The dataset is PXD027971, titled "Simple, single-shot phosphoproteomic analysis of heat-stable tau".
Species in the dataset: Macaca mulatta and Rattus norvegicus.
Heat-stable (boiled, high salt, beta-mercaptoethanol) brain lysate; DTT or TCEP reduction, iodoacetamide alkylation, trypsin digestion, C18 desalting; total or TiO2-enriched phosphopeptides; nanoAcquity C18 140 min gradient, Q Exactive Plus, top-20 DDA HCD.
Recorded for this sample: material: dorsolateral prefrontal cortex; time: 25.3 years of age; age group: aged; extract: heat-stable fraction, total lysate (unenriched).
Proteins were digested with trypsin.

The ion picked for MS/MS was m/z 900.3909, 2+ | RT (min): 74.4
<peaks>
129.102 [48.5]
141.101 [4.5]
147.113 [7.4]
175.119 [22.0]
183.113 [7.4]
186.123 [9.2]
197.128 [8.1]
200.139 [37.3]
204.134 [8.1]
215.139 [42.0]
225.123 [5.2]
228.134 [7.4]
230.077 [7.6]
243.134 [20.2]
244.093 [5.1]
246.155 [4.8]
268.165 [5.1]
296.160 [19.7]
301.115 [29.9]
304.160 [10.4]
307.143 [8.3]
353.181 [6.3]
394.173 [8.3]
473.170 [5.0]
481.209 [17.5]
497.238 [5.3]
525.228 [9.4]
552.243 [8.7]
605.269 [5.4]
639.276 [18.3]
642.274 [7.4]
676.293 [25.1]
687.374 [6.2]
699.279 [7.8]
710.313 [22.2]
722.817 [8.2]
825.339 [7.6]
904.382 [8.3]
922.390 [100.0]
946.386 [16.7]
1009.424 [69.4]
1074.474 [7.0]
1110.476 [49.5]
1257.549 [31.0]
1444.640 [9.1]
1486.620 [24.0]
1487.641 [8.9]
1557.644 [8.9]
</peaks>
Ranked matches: {"ELAGGDFTSPDASASSCGK": "99%"}
Modified residues: none | Calculated monoisotopic mass: 1798.7680 Da | Precursor mass error: -0.4 ppm | Bonds covered: 15 of 18 | Neutral mass: 1798.767 Da | Residues the ladder does not order: E1-L2, G4-D6
Labelled peaks:
y(1)-H2O 129.10
y(1) 147.11
y(2)-H2O 186.12
y(2) 204.13
a(2) 215.14
b(2)-H2O 225.12
internal-GGD 230.08
b(2) 243.13
b(3)-H2O 296.16
internal-AGGD 301.12
y(3) 307.14
b(4)-H2O 353.18
y(4) 394.17
y(5) 481.21
b(6)-H2O 525.23
y(6) 552.24
y(7) 639.28
y(8) 710.31
y(9) 825.34
y(10)-H2O 904.38
y(10) 922.39
y(11) 1009.42
y(12) 1110.48
y(13) 1257.55
y(16) 1486.62
y(17) 1557.64